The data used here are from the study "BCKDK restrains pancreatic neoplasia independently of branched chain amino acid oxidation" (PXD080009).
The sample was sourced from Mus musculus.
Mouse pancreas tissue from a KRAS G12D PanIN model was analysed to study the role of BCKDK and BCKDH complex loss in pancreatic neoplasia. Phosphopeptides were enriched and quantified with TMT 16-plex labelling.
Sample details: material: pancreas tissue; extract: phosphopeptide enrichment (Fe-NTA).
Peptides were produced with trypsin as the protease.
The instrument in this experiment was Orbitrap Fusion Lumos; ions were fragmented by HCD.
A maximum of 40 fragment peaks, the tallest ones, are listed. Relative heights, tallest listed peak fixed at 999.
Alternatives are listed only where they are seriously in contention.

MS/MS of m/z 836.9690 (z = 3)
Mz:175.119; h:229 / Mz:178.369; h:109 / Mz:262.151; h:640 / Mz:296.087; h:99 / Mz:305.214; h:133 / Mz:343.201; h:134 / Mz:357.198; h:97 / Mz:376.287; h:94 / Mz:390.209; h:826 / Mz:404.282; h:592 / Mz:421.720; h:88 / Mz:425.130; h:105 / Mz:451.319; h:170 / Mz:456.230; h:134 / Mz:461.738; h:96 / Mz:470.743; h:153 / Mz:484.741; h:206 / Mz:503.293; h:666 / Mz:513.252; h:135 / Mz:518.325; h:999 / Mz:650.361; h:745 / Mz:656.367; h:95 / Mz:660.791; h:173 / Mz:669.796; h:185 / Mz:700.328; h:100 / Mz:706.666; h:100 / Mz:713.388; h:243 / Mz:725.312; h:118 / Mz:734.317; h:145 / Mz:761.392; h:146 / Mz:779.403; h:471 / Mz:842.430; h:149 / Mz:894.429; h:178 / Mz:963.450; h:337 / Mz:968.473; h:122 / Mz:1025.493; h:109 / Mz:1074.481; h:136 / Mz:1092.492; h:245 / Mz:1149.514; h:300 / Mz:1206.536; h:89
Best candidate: [TMTpro]-VNS[Phospho]S[Phospho]GES[Phospho]GGES[Phospho]DEFLQSR 0.95
Mods: a TMTpro tag on the N-terminus, phosphorylation on S3, phosphorylation on S4, phosphorylation on S7 and phosphorylation on S11
Formula: C83[13C]7H146N24[15N]2O49P4
Error: -0.2 ppm
Share of listed intensity explained: 68%
Bond coverage: 9 of 17
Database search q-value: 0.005
Protein's organism: Mus musculus
Precursor neutral mass: 2507.885 Da
Annotation: 518.325 b2; 390.209 y3; 650.361 y5; 503.293 y4; 262.151 y2; 404.282 b1; 779.403 y6; 963.450 y8-H3PO4; 1149.514 y10-H3PO4; 1092.492 y9-H3PO4; 175.119 y1; 894.429 y7; 761.392 y6-H2O; 305.214 intact tag; 376.287 a1; 1206.536 y11-H3PO4